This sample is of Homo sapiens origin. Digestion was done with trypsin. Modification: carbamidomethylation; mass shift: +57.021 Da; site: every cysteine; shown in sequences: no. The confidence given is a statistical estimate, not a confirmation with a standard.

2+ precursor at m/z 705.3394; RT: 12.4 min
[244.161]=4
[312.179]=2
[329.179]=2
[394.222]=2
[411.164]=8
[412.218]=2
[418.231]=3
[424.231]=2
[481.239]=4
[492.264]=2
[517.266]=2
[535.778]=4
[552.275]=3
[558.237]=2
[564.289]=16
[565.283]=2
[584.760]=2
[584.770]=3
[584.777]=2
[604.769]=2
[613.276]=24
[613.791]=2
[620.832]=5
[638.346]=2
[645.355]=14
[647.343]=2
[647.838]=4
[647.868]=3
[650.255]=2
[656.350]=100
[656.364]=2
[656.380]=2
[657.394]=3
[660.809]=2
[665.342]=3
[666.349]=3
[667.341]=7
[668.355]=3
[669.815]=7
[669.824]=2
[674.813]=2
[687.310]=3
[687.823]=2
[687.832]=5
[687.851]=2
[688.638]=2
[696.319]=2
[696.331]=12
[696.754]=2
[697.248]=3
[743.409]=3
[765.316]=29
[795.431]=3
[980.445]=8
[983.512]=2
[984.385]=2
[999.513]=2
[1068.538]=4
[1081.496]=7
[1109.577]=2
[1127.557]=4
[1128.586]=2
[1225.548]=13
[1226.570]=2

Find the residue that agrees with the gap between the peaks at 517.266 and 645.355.
A difference of 128.089 is observed; it matches lysine (K), residue mass 128.095.

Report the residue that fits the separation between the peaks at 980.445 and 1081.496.
The step is 101.051; threonine (T) has residue mass 101.048 and matches it.

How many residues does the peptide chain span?
The peptide has 13 residues.

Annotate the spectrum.
y3+ +S(+79.97)PK	411.164
y6+ +PQE	765.316
y8+ +SK	980.445
y9+ +T	1081.496
y10++ +S	584.770
y11+ +G	1225.548
y11++	613.276
y12++ +I	669.815
b4+	329.179
b6+ +TS	517.266
b7+ +K	645.355
b10+ +PQE	999.513
y5-H2O+	650.255
y6-H3PO4+	667.341
y7-H3PO4+	795.431
y9-H3PO4+	983.512
y9-H3PO4++	492.264
y10-H3PO4++	535.778
y11-H3PO4+	1127.557
y11-H3PO4++	564.289
y11-NH3++	604.769
y12-H3PO4++	620.832
y12-H2O++	660.809
b5-H2O+	412.218
b11-H3PO4+	1068.538
precursor-H3PO4++	656.350
precursor-H2O++	696.331

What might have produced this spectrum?
1) AIGSTSKPQES(+79.97)PK [0.99]

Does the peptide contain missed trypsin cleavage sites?
There are none.